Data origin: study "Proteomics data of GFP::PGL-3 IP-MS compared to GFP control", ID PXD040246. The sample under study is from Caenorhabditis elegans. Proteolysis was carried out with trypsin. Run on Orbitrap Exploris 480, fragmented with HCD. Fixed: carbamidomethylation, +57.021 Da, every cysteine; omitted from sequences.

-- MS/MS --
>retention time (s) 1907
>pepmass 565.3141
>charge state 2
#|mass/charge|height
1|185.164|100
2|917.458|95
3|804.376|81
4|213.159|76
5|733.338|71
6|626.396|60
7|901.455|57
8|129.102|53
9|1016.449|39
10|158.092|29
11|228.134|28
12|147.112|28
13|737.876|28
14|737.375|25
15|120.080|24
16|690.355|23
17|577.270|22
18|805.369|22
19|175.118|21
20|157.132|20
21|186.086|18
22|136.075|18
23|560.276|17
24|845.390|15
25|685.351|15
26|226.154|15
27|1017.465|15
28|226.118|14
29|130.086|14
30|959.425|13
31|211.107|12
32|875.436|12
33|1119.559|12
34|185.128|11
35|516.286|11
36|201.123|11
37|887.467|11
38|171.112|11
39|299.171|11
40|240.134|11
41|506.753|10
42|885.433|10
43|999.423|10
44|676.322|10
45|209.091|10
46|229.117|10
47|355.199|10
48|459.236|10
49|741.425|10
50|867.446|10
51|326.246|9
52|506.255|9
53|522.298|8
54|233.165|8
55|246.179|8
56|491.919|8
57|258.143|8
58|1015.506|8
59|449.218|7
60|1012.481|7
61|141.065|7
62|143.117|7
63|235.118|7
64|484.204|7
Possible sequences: {"LVLAGCNLNR": 0.90}
Modifications: only the fixed ones
Error: +5.6 ppm
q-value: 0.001
From protein: CCDC93 N-terminal domain-containing protein (C31E10.5, Q93309)
Protein positions: 26-35
Order taken from the database: L1-V2, N7-N9
Peak annotations: y1-17 = 158.092 | y1 = 175.118 | a2 = 185.164 | b2 = 213.159 | b3 = 326.246 | y8^2 = 459.236 | y4 = 516.286 | y5 = 676.322 | y6 = 733.338 | y7 = 804.376 | y8 = 917.458